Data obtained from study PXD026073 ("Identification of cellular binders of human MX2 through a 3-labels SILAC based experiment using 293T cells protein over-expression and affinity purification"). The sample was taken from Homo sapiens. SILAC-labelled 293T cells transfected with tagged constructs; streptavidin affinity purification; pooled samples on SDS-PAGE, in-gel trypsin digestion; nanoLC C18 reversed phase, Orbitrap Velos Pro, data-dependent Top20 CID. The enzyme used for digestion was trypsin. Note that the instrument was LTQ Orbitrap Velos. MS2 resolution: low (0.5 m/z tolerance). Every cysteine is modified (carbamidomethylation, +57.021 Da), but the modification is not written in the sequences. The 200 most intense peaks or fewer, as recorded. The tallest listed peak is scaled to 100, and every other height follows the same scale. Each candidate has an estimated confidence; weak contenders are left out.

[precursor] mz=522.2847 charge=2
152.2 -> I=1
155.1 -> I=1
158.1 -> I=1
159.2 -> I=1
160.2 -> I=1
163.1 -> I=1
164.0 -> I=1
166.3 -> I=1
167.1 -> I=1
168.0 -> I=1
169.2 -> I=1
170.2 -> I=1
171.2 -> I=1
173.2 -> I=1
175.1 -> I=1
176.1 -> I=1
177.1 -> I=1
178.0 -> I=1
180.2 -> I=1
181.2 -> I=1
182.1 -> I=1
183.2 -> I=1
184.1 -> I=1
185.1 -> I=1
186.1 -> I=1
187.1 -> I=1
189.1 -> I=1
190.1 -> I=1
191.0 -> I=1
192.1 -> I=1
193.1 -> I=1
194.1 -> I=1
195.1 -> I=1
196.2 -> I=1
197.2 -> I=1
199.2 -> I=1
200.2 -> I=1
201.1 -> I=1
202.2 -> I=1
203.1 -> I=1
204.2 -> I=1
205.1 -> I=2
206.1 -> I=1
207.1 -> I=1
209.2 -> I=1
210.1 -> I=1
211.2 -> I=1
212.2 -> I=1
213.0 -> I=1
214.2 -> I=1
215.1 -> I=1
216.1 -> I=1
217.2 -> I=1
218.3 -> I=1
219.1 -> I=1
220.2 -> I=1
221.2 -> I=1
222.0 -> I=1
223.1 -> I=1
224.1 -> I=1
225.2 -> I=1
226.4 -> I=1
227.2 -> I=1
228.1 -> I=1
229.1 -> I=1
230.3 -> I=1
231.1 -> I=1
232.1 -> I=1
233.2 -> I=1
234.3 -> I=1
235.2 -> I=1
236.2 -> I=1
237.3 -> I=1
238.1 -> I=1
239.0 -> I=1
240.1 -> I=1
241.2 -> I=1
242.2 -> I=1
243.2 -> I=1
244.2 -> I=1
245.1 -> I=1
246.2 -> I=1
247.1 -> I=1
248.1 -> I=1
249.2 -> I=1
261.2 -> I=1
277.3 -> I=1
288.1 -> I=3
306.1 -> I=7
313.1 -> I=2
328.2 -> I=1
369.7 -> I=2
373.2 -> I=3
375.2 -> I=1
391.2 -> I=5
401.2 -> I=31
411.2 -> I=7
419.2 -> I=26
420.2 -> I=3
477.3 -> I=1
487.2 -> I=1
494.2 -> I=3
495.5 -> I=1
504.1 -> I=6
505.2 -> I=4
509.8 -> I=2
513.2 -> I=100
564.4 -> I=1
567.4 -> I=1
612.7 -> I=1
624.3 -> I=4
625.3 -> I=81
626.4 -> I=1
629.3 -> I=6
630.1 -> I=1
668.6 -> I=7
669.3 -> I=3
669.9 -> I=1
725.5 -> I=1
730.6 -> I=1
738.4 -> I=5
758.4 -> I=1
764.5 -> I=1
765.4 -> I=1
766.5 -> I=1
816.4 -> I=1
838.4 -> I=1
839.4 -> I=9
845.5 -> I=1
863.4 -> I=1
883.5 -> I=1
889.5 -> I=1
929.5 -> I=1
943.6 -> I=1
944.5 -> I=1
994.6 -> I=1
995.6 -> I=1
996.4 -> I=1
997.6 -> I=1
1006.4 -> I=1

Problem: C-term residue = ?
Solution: Arginine [R].

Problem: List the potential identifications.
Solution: GFTIPEAFR[Label:13C(6)] (99%)

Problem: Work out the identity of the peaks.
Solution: b3-H2O (288.1), b3 (306.1), y5²⁺ (313.1), a4 (391.2), b4-H2O (401.2), y7-H2O²⁺ (411.2), b4 (419.2), y8²⁺ (494.2), p-H2O²⁺ (513.2), y5 (625.3), y5 13C (626.4), y6 (738.4), y7 (839.4)

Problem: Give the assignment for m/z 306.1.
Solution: At m/z 306.1 the ion is b3, which denotes the first 3 residues (GFT), charge 1+.

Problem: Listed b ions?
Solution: b3 and b4.

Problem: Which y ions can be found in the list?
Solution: y5, y6, y7 and y8.